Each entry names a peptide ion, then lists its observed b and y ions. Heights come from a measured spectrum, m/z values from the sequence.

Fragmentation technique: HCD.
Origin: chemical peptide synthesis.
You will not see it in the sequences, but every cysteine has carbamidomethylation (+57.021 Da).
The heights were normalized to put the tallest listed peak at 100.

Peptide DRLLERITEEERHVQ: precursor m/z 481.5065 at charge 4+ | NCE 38
147.076 100 y1
246.145 9 y2
270.156 3 y4²⁺
272.135 9 b2
334.677 4 y5²⁺
385.219 9 b3
392.227 13 b6²⁺
498.303 10 b4
499.293 8 b8²⁺
514.274 80 b12³⁺
551.297 21 y13³⁺
559.960 45 b13³⁺
563.814 12 b9²⁺
592.983 9 b14³⁺
627.346 7 b5
628.336 22 b10²⁺
692.857 18 b11²⁺
770.908 27 b12²⁺

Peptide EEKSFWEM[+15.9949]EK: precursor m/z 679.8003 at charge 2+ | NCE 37
147.113 74 y1
259.092 8 b2
276.155 45 y2
387.187 16 b3
423.191 100 y3
443.194 2 y6²⁺
474.219 24 b4
550.758 18 y8²⁺
552.233 64 y4
621.288 9 b5
738.313 69 y5
807.367 4 b6
885.381 39 y6
936.410 3 b7
972.413 70 y7
1100.508 10 y8
1212.488 2 b9

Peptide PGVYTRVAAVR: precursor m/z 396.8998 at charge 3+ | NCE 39
155.081 35 b2
175.119 82 y1
254.150 4 b3
274.187 4 y2
345.224 7 y3
386.743 7 y7²⁺
416.262 23 y4
468.275 27 y8²⁺
515.330 27 y5
517.809 18 y9²⁺
546.320 100 y10²⁺
935.542 4 y8

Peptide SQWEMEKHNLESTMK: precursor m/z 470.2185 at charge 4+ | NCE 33
147.113 100 y1
216.098 74 b2
278.153 46 y2
379.201 21 y3
406.205 18 y10³⁺
466.233 69 y4
480.234 29 y8²⁺
534.240 15 b13³⁺
544.282 25 y9²⁺
595.276 51 y5
608.803 6 y10²⁺
674.323 39 y11²⁺
708.360 27 y6
738.845 26 y12²⁺
822.403 28 y7
959.461 35 y8

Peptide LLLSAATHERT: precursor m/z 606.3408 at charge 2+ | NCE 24
120.066 1 y1
227.175 68 b2
276.167 5 y2
340.259 14 b3
357.680 2 y6²⁺
393.199 4 y7²⁺
405.209 8 y3
427.292 6 b4
436.715 23 y8²⁺
493.257 100 y9²⁺
498.329 5 b5
542.268 12 y4
546.812 17 b10²⁺
549.799 24 y10²⁺
569.366 4 b6
643.316 23 y5
714.353 32 y6
785.390 24 y7
807.472 2 b8
872.422 62 y8
936.515 3 b9
985.506 55 y9
1098.590 2 y10

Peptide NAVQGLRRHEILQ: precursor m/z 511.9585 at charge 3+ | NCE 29
147.076 70 y1
186.087 47 b2
260.160 18 y2
285.156 17 b3
373.245 1 y3
413.214 1 b4
448.265 1 b8²⁺
476.278 1 y7²⁺
502.287 1 y4
516.794 1 b9²⁺
532.820 1 y8²⁺
561.331 18 y9²⁺
581.315 14 b10²⁺
625.360 65 y10²⁺
637.857 18 b11²⁺
639.346 1 y5
674.894 100 y11²⁺
694.399 29 b12²⁺
710.413 32 y12²⁺
795.447 1 y6

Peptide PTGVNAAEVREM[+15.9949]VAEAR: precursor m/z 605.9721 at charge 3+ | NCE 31
175.119 13 y1
199.108 36 b2
246.156 52 y2
256.129 24 b3
355.198 12 b4
375.199 1 y3
446.236 3 y4
469.241 4 b5
489.245 3 y8²⁺
538.779 22 y9²⁺
540.278 3 b6
545.304 3 y5
562.788 1 b11²⁺
603.301 10 y10²⁺
611.315 2 b7
638.819 27 y11²⁺
674.338 33 y12²⁺
685.840 2 b13²⁺
692.340 2 y6
731.359 66 y13²⁺
740.357 3 b8
780.894 11 y14²⁺
785.880 4 b15²⁺
809.404 100 y15²⁺
821.382 4 y7
821.399 4 b16²⁺
859.928 80 y16²⁺
1124.569 2 b11

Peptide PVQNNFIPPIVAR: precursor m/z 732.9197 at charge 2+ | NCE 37
175.119 14 y1
197.128 16 b2
246.156 4 y2
325.187 17 b3
326.711 4 y6²⁺
345.224 4 y3
439.230 5 b4
553.273 4 b5
555.361 9 y5
652.414 100 y6
700.341 3 b6
765.498 21 y7
912.567 16 y8
1026.609 13 y9
1140.652 19 y10
1268.711 7 y11
1367.779 2 y12

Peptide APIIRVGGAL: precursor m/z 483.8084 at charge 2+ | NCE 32
132.102 17 y1
169.097 25 b2
203.139 5 y2
260.160 1 y3
282.181 6 b3
317.182 1 y4
382.742 9 b8²⁺
395.265 1 b4
416.250 1 y5
418.261 1 b9²⁺
448.290 41 y9²⁺
551.366 4 b5
572.352 25 y6
650.435 2 b6
685.436 100 y7
707.456 2 b7
764.478 22 b8
798.520 95 y8
835.515 11 b9
895.572 18 y9

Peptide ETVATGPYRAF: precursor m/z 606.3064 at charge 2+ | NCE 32
166.086 49 y1
231.098 21 b2
327.174 9 y5²⁺
330.166 10 b3
355.685 5 y6²⁺
401.203 6 b4
653.341 45 y5
710.362 100 y6
811.410 97 y7
882.447 83 y8
981.515 33 y9